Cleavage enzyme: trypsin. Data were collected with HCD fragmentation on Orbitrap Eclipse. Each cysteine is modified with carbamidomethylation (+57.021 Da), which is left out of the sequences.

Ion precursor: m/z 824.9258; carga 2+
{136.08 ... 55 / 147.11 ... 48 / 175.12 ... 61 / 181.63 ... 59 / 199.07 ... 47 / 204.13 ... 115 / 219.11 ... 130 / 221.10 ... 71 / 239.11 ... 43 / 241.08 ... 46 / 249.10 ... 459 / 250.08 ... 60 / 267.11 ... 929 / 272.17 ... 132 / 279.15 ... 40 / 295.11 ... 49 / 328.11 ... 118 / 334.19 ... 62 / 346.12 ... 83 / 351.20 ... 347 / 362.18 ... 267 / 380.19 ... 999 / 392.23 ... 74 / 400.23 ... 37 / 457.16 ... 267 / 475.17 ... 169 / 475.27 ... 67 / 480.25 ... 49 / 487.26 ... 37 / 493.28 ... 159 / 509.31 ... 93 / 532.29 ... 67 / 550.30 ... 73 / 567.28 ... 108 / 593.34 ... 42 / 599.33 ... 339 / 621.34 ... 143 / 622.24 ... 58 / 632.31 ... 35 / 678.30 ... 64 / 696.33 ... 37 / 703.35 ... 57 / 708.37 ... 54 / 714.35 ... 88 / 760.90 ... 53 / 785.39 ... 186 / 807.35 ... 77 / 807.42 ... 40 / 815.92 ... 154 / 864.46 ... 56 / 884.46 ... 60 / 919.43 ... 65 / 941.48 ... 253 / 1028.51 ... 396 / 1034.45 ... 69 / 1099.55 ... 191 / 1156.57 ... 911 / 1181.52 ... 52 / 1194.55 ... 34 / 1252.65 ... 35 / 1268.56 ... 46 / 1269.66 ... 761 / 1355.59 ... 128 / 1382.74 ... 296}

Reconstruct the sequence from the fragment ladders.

Taking the precursor at m/z 824.9258 with its charge of 2+, we get a neutral mass of 1647.837 Da.

With water plus a proton (19.018) as the starting point, the y ladder from the C-terminus reads:
y1 175.12: +156.10 = R
y2 272.17: +97.05 = P
y3 400.23: +128.06 = Q
y5 599.33: +199.10 = a gap that fits A + Q (order open)
y6 714.35: +115.02 = D
y7 785.39: +71.04 = A
y8 884.46: +99.07 = V
y9 941.48: +57.02 = G
y10 1028.51: +87.03 = S
y11 1099.55: +71.04 = A
y12 1156.57: +57.02 = G
y13 1269.66: +113.09 = L/I
y14 1382.74: +113.08 = L/I
Gap from the last y ion to MH+: 266.10 = a gap that fits E + H (order open)

b series (read from the N-terminus; start 1.007, a proton):
b2 267.11: +266.10 = a gap that fits E + H (order open)
b3 380.19: +113.08 = L/I
b4 493.28: +113.09 = L/I
b5 550.30: +57.02 = G
b6 621.34: +71.04 = A
b7 708.37: +87.03 = S
b(n) 864.46: +156.09 = a gap that fits R, or G + V (order open)

That gives <gap 266.10>LLGASGVAD<gap 199.10>QPR; these steps do not settle the rest. Any L could be I.

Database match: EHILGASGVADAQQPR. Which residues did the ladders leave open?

266.10 Da is EH, whose residues add up to 266.102.
199.10 Da is AQ, whose residues add up to 199.096.
Peptide mass: 1647.833 Da (calculated).

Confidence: 99%
Ions assigned: y(1) (175.12) | y(2) (272.17) | y(3) (400.23) | y(5) (599.33) | y(6) (714.35) | y(7) (785.39) | y(8) (884.46) | y(9) (941.48) | y(10) (1028.51) | y(11) (1099.55) | y(12) (1156.57) | y(13) (1269.66) | y(14) (1382.74) | b(2) (267.11) | b(3) (380.19) | b(4) (493.28) | b(5) (550.30) | b(6) (621.34) | b(7) (708.37) | b(9) (864.46) | b(2)-H2O (249.10) | b(3)-H2O (362.18) | b(4)-H2O (475.27) | b(5)-H2O (532.29) | a(2) (239.11) | a(6) (593.34) | parent-H2O^2 (815.92)